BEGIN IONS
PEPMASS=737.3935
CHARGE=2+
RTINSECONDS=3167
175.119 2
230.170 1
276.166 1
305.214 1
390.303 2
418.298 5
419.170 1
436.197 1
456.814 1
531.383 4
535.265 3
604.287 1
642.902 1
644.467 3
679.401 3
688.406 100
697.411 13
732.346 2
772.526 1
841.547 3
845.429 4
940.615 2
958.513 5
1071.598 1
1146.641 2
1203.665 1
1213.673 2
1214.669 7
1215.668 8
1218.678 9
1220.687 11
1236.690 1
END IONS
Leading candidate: [TMTpro]-LILQS[Phospho]VC[Carbamidomethyl]TR
Confidence: confident
Modified residues: a TMTpro tag on the N-terminus, phosphorylation on S5 and carbamidomethylation on C7
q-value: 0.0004
Taxon: Homo sapiens
Neutral mass: 1472.772 Da
Marked peaks:
y1	175.12
y2	276.17
tag ion	305.21
a1	390.30
b1	418.30
y3-NH3	419.17
y3	436.20
b2	531.38
y4	535.27
y5-H3PO4	604.29
b3	644.47
precursor-H3PO4++	688.41
y6-H3PO4	732.35
b4	772.53
b5-H3PO4	841.55
y7-H3PO4	845.43
b6-H3PO4	940.62
y8-H3PO4	958.51

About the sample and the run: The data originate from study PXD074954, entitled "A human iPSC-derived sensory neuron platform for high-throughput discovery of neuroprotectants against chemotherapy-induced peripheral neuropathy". Organism of origin: Homo sapiens. Recorded for this sample: run type: fraction series; extract: Fe-NTA phosphopeptide enrichment; fraction: 21. The proteins underwent trypsin digestion. Acquisition: HCD on Orbitrap Ascend.